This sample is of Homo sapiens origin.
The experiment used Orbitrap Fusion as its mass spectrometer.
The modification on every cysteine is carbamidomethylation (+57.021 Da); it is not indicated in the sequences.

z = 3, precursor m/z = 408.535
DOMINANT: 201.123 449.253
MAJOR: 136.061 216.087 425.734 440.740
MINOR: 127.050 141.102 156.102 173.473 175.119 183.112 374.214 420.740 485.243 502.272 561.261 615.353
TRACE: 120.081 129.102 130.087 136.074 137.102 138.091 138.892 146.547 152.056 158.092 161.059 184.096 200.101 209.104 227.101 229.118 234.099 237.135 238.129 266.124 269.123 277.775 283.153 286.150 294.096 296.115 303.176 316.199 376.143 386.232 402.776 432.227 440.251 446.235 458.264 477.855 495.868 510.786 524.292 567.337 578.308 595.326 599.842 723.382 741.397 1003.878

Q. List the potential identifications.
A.
1. DLGS(ph)RLQAQR (99%)

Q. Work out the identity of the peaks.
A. {"y1-NH3": 158.092, "y1": 175.119, "internal-QA": 200.101, "a2": 201.123, "b2": 229.118, "b5-H2O++": 296.115, "y2": 303.176, "y3": 374.214, "y6++": 386.232, "y7-H3PO4++": 420.740, "y8-H3PO4++": 449.253, "y4-NH3": 485.243, "y4": 502.272, "y5": 615.353}

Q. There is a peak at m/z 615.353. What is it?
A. m/z 615.353: y5, the last 5 residues (LQAQR), charge 1+.

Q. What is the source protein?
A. DDRGK domain-containing protein 1 (DDRGK1, Q96HY6), residues 69 to 78.

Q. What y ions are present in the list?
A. y1, y2, y3, y4, y5 and y6.